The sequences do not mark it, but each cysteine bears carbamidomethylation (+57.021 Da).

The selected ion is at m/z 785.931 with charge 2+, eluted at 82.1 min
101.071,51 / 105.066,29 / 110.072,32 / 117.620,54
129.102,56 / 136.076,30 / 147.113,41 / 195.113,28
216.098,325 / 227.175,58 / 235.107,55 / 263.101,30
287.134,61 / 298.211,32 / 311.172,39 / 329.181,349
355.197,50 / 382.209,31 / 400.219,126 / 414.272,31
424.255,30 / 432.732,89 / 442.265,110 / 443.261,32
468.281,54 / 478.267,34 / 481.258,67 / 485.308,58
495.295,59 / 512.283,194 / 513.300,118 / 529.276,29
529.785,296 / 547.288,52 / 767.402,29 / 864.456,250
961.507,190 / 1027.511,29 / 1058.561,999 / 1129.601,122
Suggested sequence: SQLLAPPPPSAPPGNK
Chance of being right: 0.99
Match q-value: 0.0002 | Taxon: Homo sapiens | Precursor neutral mass: 1569.847 Da | Order not shown by the fragments: S1-Q2, P9-A11, P12-N15
Peaks accounted for: imm(Q) 101.071, y1-H2O 129.102, y1 147.113, PP internal 195.113, b2 216.098, LL internal 227.175, LLA internal 298.211, b3-H2O 311.172, b3 329.181, a4 414.272, b4-H2O 424.255, y9²⁺ 432.732, b4 442.265, y10²⁺ 481.258, a5 485.308, b5-H2O 495.295, y5 512.283, b5 513.300, y11²⁺ 529.785, PPPPSA internal 547.288, y8 767.402, y9 864.456, y10 961.507, y11 1058.561, y12 1129.601

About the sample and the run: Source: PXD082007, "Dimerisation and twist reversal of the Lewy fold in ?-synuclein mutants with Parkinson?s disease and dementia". Sample: Homo sapiens. Conditions of this sample: material: brain; extract: sarkosyl-insoluble fraction; clinical group: Parkinson's disease; method: label-free LC-MS/MS, Q Exactive Plus. Protease used: trypsin. Fragmented by HCD.